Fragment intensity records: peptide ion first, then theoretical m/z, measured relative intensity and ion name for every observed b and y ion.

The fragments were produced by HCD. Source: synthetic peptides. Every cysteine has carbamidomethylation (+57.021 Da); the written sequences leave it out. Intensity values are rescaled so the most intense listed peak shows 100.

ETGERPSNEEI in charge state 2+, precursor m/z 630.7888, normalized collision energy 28
[
1000.43/100 (b9)
1030.48/77 (y9)
1129.48/61 (b10)
132.10/61 (y1)
565.24/32 (b10 2+)
871.39/29 (b8)
231.10/27 (b2)
573.26/26 (b5)
500.72/21 (b9 2+)
844.42/17 (y7)
688.31/16 (y6)
261.14/15 (y2)
]

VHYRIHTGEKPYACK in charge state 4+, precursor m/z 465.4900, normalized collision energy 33
[
638.30/100 (y5)
541.61/99 (y13 3+)
319.65/83 (y5 2+)
237.13/69 (b2)
541.24/62 (y4)
378.18/51 (y3)
587.29/47 (y14 3+)
307.14/42 (y2)
147.11/26 (y1)
547.28/24 (b9 2+)
527.26/20 (y9 2+)
611.33/12 (b10 2+)
403.72/9 (b6 2+)
482.76/9 (b8 2+)
806.44/8 (b6)
556.30/7 (b4)
383.70/7 (y6 2+)
476.73/6 (y8 2+)
669.38/6 (b5)
766.39/6 (y6)
811.91/5 (y13 2+)
454.25/5 (b7 2+)
952.46/4 (y8)
487.25/4 (y12 3+)
400.20/4 (b3)
1093.55/3 (b9)
278.65/3 (b4 2+)
652.33/3 (y11 2+)
407.89/3 (b10 3+)
271.13/3 (y4 2+)
440.24/2 (b11 3+)
571.62/2 (b14 3+)
595.78/2 (y10 2+)
895.43/2 (y7)
494.59/2 (b12 3+)
]

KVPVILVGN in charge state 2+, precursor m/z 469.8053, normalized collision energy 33
[
190.08/100 (y2)
133.06/90 (y1)
650.46/38 (b6)
537.38/30 (b5)
289.15/24 (y3)
424.29/20 (b4)
228.17/13 (b2)
402.23/12 (y4)
749.53/12 (b7)
806.55/5 (b8)
325.73/5 (b6 2+)
711.44/4 (y7)
515.32/3 (y5)
325.22/3 (b3)
269.19/1 (b5 2+)
375.27/1 (b7 2+)
]

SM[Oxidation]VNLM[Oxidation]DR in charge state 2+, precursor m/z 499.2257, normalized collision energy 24
[
763.38/100 (y6)
235.07/66 (b2)
664.31/58 (y5)
334.14/17 (b3)
550.27/15 (y4)
437.18/13 (y3)
455.71/9 (y7 2+)
175.12/4 (y1)
290.15/4 (y2)
448.19/4 (b4)
382.19/4 (y6 2+)
561.27/4 (b5)
708.31/1 (b6)
823.33/1 (b7)
910.41/1 (y7)
]

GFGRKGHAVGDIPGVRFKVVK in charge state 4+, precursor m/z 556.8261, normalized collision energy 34
[
541.78/100 (b11 2+)
406.22/89 (b8 2+)
370.70/87 (b7 2+)
147.11/69 (y1)
455.75/56 (b9 2+)
598.32/53 (b12 2+)
571.87/44 (y10 2+)
657.90/41 (y12 2+)
515.33/34 (y9 2+)
246.18/31 (y2)
707.43/27 (y13 2+)
1029.66/23 (y9)
660.37/19 (b19 3+)
627.35/17 (b18 3+)
742.95/17 (y14 2+)
693.40/14 (b20 3+)
740.40/13 (b7)
484.26/12 (b10 2+)
546.31/11 (b5)
674.07/10 (y19 3+)
940.52/10 (b18 2+)
603.34/9 (b6)
1082.55/9 (b11)
967.52/8 (b10)
205.10/8 (b2)
418.22/6 (b4)
345.25/5 (y3)
990.06/5 (b19 2+)
811.43/4 (b8)
629.39/4 (y11 2+)
675.36/4 (b14 2+)
932.60/4 (y8)
541.32/3 (y15 3+)
1195.63/3 (b12)
304.17/2 (b9 3+)
535.63/2 (b16 3+)
776.51/2 (y6)
262.12/2 (b3)
173.13/2 (y3 2+)
1314.79/2 (y12)
473.34/1 (y4)
361.52/1 (b11 3+)
302.17/1 (b6 2+)
]

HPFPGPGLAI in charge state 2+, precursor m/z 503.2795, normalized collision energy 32
[
690.34/100 (b7)
803.42/60 (b8)
132.10/46 (y1)
203.14/45 (y2)
874.46/30 (b9)
536.26/24 (b5)
345.67/19 (b7 2+)
235.12/15 (b2)
382.19/11 (b3)
317.16/6 (b6 2+)
402.21/4 (b8 2+)
624.37/2 (y7)
470.30/2 (y5)
479.24/1 (b4)
771.44/1 (y8)
316.22/1 (y3)
]

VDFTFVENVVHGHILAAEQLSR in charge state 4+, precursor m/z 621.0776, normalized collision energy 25
[
756.40/100 (y20 3+)
673.70/62 (y18 3+)
707.38/60 (y19 3+)
215.10/55 (b2)
794.74/49 (y21 3+)
887.49/28 (y8)
774.41/25 (y7)
624.67/23 (y17 3+)
886.97/21 (y16 2+)
936.51/15 (y17 2+)
703.37/13 (y6)
362.17/12 (b3)
822.45/12 (y15 2+)
1010.04/12 (y18 2+)
715.90/11 (y13 2+)
617.32/11 (b17 3+)
503.29/10 (y4)
666.36/10 (y12 2+)
463.22/9 (b4)
632.34/9 (y5)
591.65/7 (y16 3+)
375.24/6 (y3)
765.43/6 (y14 2+)
262.15/5 (y2)
610.29/5 (b5)
741.36/5 (b13 2+)
597.83/4 (y11 2+)
569.97/3 (b15 3+)
1060.57/3 (y19 2+)
593.65/2 (b16 3+)
352.19/2 (y6 2+)
1000.58/2 (y9)
548.64/2 (y15 3+)
660.34/2 (b18 3+)
797.90/2 (b14 2+)
444.25/2 (y8 2+)
925.48/2 (b17 2+)
889.96/2 (b16 2+)
175.12/1 (y1)
500.79/1 (y9 2+)
316.67/1 (y5 2+)
387.71/1 (y7 2+)
532.27/1 (b14 3+)
569.32/1 (y10 2+)
]

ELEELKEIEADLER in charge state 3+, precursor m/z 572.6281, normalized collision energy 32
[
603.31/100 (y5)
732.35/70 (y6)
417.25/60 (y3)
532.27/60 (y4)
737.38/34 (y12 2+)
551.79/34 (y9 2+)
974.48/31 (y8)
845.44/27 (y7)
175.12/26 (y1)
243.13/26 (b2)
304.16/24 (y2)
608.33/19 (y10 2+)
372.18/11 (b3)
672.85/10 (y11 2+)
871.44/8 (b7)
1102.57/6 (y9)
742.40/6 (b6)
793.92/4 (y13 2+)
302.16/3 (y5 2+)
266.64/3 (y4 2+)
209.13/2 (y3 2+)
501.22/2 (b4)
614.30/2 (b5)
423.22/1 (y7 2+)
984.52/1 (b8)
1215.66/1 (y10)
1113.57/1 (b9)
1299.63/1 (b11)
436.22/1 (b7 2+)
]

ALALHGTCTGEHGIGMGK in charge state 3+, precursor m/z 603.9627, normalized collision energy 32
[
721.32/100 (y14 2+)
256.17/66 (b3)
185.13/56 (b2)
652.79/53 (y13 2+)
653.30/40 (b13 2+)
562.30/38 (y6)
392.20/29 (y4)
204.13/26 (y2)
350.18/23 (y7 2+)
813.38/22 (y16 2+)
738.36/22 (b15 2+)
699.36/21 (y7)
147.11/20 (y1)
885.42/13 (y9)
1304.57/13 (y13)
1111.52/12 (b11)
506.31/12 (b5)
573.76/11 (y11 2+)
624.79/11 (b12 2+)
777.86/9 (y15 2+)
986.47/9 (y10)
505.28/9 (y5)
709.85/7 (b14 2+)
335.17/7 (y3)
664.38/5 (b7)
1247.55/5 (y12)
824.41/5 (b8)
624.28/5 (y12 2+)
803.88/4 (b16 2+)
832.39/4 (b17 2+)
369.25/4 (b4)
1146.50/4 (y11)
828.40/3 (y8)
493.74/3 (y10 2+)
869.92/3 (y17 2+)
]